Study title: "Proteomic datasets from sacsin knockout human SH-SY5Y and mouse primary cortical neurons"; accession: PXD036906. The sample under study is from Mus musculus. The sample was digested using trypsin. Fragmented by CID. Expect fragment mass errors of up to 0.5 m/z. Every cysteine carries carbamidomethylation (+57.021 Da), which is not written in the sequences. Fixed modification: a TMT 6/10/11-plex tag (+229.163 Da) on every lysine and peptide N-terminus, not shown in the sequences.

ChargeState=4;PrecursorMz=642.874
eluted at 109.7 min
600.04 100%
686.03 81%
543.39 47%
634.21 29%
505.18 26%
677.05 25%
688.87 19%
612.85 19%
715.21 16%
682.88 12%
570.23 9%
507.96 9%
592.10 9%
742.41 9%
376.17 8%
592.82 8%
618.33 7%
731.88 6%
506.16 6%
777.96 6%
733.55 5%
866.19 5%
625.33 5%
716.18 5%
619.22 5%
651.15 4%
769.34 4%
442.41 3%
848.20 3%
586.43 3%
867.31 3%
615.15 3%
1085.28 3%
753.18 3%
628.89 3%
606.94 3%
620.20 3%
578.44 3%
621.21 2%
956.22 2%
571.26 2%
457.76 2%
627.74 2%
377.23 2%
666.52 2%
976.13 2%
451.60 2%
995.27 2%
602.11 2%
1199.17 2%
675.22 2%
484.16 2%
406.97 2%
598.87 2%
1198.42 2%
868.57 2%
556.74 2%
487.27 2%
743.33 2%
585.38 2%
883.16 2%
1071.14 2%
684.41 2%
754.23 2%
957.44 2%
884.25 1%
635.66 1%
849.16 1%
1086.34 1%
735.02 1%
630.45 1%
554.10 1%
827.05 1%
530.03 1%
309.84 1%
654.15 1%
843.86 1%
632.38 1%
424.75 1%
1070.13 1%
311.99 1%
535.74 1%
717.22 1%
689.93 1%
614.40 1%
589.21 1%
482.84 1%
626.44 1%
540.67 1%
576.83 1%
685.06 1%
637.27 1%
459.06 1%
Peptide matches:
  IGMAIPAMAIPPVIMNTLEK, 0.99
Mods: only the fixed ones | Calculated mass: 2567.4659 Da | Matched intensity: 58% | Bonds covered: 7 of 19 | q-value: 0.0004 | Protein: Sideroflexin-3 (Sfxn3, Q91V61) | Observed mass: 2567.467 Da
Fragment ions: 376.17 [y1], 377.23 [y1 M+1], 505.18 [y2], 506.16 [y2 M+1], 507.96 [b8^2], 543.39 [b9^2], 600.04 [b10^2], 618.33 [y3], 677.05 [y10-18^2], 686.03 [y10^2], 715.21 [b5], 716.18 [b5 M+1], 742.41 [y11^2], 777.96 [y12^2], 976.13 [b17^2]